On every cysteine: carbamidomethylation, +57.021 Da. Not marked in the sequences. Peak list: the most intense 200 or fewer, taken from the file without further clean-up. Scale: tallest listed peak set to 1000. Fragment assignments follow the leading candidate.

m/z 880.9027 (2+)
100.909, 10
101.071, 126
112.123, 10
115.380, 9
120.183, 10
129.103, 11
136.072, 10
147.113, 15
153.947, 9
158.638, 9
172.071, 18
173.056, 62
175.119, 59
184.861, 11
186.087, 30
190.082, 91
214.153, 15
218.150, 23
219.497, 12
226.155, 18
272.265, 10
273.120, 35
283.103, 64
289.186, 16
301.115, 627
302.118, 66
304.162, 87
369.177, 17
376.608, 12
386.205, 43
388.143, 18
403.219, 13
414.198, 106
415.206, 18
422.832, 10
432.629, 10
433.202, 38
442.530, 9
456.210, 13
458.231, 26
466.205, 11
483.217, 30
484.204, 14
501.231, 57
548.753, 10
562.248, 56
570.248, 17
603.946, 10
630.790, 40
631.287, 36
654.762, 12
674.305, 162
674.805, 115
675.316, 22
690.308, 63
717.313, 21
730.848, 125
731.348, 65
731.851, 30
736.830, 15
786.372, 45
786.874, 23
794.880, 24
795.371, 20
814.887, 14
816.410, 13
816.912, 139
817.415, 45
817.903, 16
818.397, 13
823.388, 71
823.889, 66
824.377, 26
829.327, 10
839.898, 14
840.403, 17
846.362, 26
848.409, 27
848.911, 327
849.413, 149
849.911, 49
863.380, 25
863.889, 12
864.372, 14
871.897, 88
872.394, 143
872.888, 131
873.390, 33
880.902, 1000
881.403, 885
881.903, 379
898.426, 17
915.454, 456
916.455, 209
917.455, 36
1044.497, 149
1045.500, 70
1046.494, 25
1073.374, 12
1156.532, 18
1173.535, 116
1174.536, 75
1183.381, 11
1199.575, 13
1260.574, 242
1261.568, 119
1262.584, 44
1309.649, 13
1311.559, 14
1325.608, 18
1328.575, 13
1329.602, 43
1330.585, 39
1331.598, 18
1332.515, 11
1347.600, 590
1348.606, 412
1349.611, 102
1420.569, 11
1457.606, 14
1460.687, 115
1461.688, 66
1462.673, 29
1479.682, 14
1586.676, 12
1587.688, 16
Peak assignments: 175.12 -> y_1 +R | 304.16 -> y_2 +E | 433.20 -> y_3 +E | 562.25 -> y_4 +E | 690.31 -> y_5 +Q | 915.45 -> y_7 +PK | 458.23 -> y_7(2+) | 1044.50 -> y_8 +E | 1173.54 -> y_9 +E | 1260.57 -> y_10 +S | 630.79 -> y_10(2+) | 1347.60 -> y_11 +S | 674.31 -> y_11(2+) | 1460.69 -> y_12 +I | 730.85 -> y_12(2+) | 794.88 -> y_13(2+) +Q | 823.39 -> y_14(2+) +G | 173.06 -> b_2 +N[+0.9840]G | 301.12 -> b_3 +Q | 414.20 -> b_4 +I | 501.23 -> b_5 +S | 1586.68 -> b_14 | 898.43 -> y_7-NH3 | 1329.60 -> y_11-H2O | 1330.59 -> y_11-NH3 | 283.10 -> b_3-H2O | 483.22 -> b_5-H2O | 484.20 -> b_5-NH3 | 570.25 -> b_6-H2O | 829.33 -> b_8-NH3 | 273.12 -> a_3 | 386.21 -> a_4 | 871.90 -> prec-H2O(2+) | 872.39 -> prec-NH3(2+) | 880.90 -> prec(2+) | 186.09 -> int GQ | 226.16 -> int PK | 101.07 -> imm(Q) | 302.12 -> b_3 isotope | 415.21 -> b_4 isotope | 631.29 -> y_10(2+) isotope | 674.81 -> y_11(2+) isotope | 731.35 -> y_12(2+) isotope | 731.85 -> y_12(2+) 2nd isotope | 823.89 -> y_14(2+) isotope | 872.89 -> prec-NH3(2+) isotope | 873.39 -> prec-NH3(2+) 2nd isotope | 881.40 -> prec(2+) isotope | 881.90 -> prec(2+) 2nd isotope | 916.46 -> y_7 isotope | 917.46 -> y_7 2nd isotope | 1045.50 -> y_8 isotope | 1174.54 -> y_9 isotope | 1261.57 -> y_10 isotope | 1331.60 -> y_11-NH3 isotope | 1348.61 -> y_11 isotope | 1349.61 -> y_11 2nd isotope | 1461.69 -> y_12 isotope | 1587.69 -> b_14 isotope
Peptide: N[+0.9840]GQISSEEPKQEEER
Certainty: 99%
Other possibilities: none close
Elemental formula: C70H113N21O32; Calculated monoisotopic mass: 1759.7861 Da; Precursor mass error: +2.7 ppm; Bonds covered: 13 of 14; Protein's organism: Homo sapiens; Order not fixed by the main ion series: P9-K10

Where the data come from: Species of origin: Homo sapiens. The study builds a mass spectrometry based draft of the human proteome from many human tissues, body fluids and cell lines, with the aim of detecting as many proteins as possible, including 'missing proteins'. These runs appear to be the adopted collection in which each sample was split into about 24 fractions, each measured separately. The peptides come from proteins digested with trypsin. Acquired with HCD fragmentation.